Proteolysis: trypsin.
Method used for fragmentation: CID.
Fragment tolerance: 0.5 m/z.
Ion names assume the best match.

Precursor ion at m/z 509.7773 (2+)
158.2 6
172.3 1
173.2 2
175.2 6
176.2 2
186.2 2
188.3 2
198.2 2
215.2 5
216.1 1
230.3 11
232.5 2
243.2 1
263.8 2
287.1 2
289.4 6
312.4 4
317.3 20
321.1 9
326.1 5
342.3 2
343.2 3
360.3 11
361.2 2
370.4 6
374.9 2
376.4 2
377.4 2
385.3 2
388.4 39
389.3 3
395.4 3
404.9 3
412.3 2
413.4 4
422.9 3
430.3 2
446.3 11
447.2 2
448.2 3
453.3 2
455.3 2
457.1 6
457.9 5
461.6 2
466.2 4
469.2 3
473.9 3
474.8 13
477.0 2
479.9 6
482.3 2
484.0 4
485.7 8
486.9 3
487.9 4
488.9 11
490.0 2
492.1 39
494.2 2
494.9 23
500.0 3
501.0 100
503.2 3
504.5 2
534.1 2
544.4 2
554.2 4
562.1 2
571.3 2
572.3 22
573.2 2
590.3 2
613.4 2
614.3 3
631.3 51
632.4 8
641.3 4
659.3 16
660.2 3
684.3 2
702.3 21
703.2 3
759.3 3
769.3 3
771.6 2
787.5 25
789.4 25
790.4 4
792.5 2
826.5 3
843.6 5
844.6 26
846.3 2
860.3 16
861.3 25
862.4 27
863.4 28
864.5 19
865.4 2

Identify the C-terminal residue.
Residue: arginine (R).

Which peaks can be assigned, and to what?
y1-NH3 158.2, y1 175.2, a1 289.4, b1 317.3, y3 or a2 360.3, b2-H2O 370.4, b2 388.4, b2 isotope 389.3, precursor-H2O²⁺ 501.0, b4 572.3, b4 isotope 573.2, y6-H2O 613.4, y6 631.3, y6 isotope 632.4, b5 659.3, b5 isotope 660.2, y7 702.3, y7 isotope 703.2, b6 787.5, b7-H2O 826.5, b7 844.6

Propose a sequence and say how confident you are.
1) [TMT6plex]-SAPSSQGR, probability 0.99

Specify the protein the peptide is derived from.
Serine/arginine repetitive matrix protein 3 (Srrm3, Q80WV7), residues 365 to 372.

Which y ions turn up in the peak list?
y1, y6 and y7.

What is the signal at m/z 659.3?
The ion observed at m/z 659.3 is b5. It represents the first 5 residues (SAPSS), charge 1+.

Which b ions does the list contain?
b1, b2, b4, b5, b6 and b7.